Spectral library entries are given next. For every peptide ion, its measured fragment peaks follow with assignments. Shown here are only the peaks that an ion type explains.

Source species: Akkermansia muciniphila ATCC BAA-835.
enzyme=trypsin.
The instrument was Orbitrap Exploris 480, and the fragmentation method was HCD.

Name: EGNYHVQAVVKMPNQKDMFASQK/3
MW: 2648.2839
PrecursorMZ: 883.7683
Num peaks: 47
110.071 15 imm H
129.102 96 y1-H2O+
147.113 22 y1+
228.172 15 internal-VK
257.161 11 y2-H2O+
258.144 11 y2-NH3+
275.172 10 y2+
283.104 12 b3-H2O+
301.114 22 b3+
362.204 26 y3+
433.241 11 y4+
573.243 28 a5+
601.236 40 b5+
638.807 18 y11-NH3++
647.317 90 y11++
669.835 25 b12-H2O++
672.311 11 a6+
678.841 33 b12++
682.291 11 b6-H2O+
700.305 49 b6+
711.349 23 y6+
712.837 31 y12++
776.879 20 y13++
828.369 22 b7+
840.755 11 y22+++
875.953 10 y15++
877.768 92 precursor-H2O+++
881.394 11 b8-H2O+
899.401 35 b8+
911.474 18 y16++
954.470 17 y8+
966.988 19 y17-NH3++
970.479 11 a9+
975.502 42 y17++
980.459 18 b9-H2O+
998.470 48 b9+
1025.037 40 y18++
1079.529 19 b10-H2O+
1080.519 13 b10-NH3+
1082.533 12 y9+
1097.539 57 b10+
1144.555 10 b20++
1225.625 12 b11+
1293.625 100 y11+
1338.670 19 b12-H2O+
1356.672 13 b12+
1424.667 20 y12+
Posterior probability: 99%

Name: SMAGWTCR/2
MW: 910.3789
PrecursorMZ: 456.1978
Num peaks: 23
101.071 1 internal-AG-CO
104.053 3 imm M
129.066 1 internal-AG
158.092 1 y1-NH3+
159.092 3 imm W
175.090 2 internal-MA-CO
175.119 6 y1+
191.085 47 a2+
203.085 1 internal-MA
219.080 20 b2+
244.109 2 internal-GW
274.617 1 y4-NH3++
278.127 2 y2+
290.117 3 b3+
362.148 3 y3-NH3+
379.176 9 y3+
416.191 1 internal-AGWT
565.256 8 y4+
622.277 42 y5+
675.305 1 y6-H2O+
676.286 2 y6-NH3+
693.314 100 y6+
824.351 2 y7+
Posterior probability: 99%

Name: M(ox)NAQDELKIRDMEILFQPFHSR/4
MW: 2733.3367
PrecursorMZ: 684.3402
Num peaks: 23
101.071 19 imm Q
102.055 19 imm E
104.053 12 imm M
110.071 20 imm H
120.081 59 imm F
175.119 16 y1+
262.086 12 b2+
322.169 21 y5++
333.122 9 b3+
377.688 8 y6-NH3++
399.211 10 y3+
546.278 10 y4+
643.331 100 y5+
754.366 12 y6-NH3+
771.396 17 y6+
795.878 16 b13++
852.412 28 b14++
886.465 7 y14-NH3++
894.970 8 y14++
901.432 8 y7-NH3+
908.953 17 b15++
918.458 16 y7+
982.497 9 b16++
Posterior probability: 99%

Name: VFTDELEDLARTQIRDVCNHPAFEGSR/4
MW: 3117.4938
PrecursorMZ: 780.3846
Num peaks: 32
102.055 4 imm E
110.071 19 imm H
120.081 36 imm F
141.102 4 internal-PA-CO
169.097 5 internal-PA
219.149 51 a2+
247.144 20 b2+
319.173 5 y3+
382.191 38 y7++
595.284 14 y5+
666.321 12 y6+
724.035 8 y19+++
724.371 12 y19+++ iso1
751.363 7 b13-NH3++
755.617 7 y26++++
755.865 13 y26++++ iso1
756.113 12 y26++++ iso2
762.382 4 y20+++
763.375 28 y7+
775.882 9 precursor-H2O++++
776.131 16 precursor-NH3++++
776.381 19 precursor-NH3++++ iso1
805.405 5 y21+++
843.095 9 y22+++
886.108 10 y23+++
924.449 20 y24+++
953.134 9 b25+++
958.131 100 y25+++
1007.156 34 y26+++
1110.050 17 b19++
1170.073 6 b20-NH3++
1178.576 20 b20++
Posterior probability: 99%